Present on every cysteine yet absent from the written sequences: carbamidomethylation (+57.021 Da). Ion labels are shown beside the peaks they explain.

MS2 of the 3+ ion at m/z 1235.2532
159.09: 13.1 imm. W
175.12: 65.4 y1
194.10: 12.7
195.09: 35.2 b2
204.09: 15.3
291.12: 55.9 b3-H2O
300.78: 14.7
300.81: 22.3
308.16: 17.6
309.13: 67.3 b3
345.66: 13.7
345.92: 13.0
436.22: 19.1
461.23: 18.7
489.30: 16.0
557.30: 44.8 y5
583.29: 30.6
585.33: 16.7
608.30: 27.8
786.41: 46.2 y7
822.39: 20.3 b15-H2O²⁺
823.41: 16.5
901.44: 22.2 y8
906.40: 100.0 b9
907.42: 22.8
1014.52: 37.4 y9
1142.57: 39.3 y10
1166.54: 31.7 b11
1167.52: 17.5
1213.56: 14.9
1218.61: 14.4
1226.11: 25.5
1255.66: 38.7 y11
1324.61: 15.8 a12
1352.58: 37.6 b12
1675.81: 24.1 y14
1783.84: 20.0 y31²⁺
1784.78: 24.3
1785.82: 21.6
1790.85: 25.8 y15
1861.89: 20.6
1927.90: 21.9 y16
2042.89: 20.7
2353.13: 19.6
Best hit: HGNPNSEGLPYWPVLDHDEQYLQLDTQPAVDR (high)
Mods: none | Monoisotopic mass: 3702.7339 Da | Precursor mass error: +1.0 ppm | Bond coverage: 16 of 31 | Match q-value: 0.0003 | Precursor neutral mass: 3702.738 Da

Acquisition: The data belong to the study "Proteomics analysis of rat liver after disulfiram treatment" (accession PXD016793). The sample is from Rattus norvegicus. Recorded for this sample: strain: Sprague-Dawley; material: liver; treatment: disulfiram; dose: 100 mg/kg body weight; medium: standard diet; time: 12 weeks. Protease: trypsin. Run on Q Exactive, fragmented with HCD.